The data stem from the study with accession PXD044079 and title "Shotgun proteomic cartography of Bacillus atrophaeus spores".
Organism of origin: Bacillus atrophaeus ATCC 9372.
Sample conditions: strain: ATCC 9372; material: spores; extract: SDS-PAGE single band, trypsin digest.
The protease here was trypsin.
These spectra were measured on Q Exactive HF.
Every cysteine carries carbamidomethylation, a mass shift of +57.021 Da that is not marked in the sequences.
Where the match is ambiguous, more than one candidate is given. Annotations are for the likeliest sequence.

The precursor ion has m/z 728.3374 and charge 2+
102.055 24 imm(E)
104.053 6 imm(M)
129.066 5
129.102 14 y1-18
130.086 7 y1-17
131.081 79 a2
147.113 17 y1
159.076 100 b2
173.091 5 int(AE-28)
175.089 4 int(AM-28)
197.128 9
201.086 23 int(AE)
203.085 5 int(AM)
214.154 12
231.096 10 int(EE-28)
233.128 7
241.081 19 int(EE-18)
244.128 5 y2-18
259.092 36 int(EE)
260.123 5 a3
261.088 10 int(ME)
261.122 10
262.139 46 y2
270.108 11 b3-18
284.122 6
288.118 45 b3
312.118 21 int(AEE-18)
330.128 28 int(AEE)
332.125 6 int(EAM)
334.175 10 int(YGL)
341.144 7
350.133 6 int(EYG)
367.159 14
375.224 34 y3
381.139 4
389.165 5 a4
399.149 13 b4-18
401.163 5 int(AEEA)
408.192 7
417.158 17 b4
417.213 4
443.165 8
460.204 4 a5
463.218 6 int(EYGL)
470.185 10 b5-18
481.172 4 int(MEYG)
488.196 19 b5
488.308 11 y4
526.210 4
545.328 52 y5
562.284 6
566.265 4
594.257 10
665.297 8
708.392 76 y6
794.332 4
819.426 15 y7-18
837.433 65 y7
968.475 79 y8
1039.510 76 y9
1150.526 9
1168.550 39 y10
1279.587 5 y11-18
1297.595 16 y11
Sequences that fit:
1. SAEEAMEYGLIDK | 99%
Calculated monoisotopic mass: 1454.6599 Da | Precursor error: +0.2 ppm | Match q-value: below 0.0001 | Taxon: Bacillus atrophaeus | Neutral mass: 1454.660 Da | Stretches of unproven order: S1-A2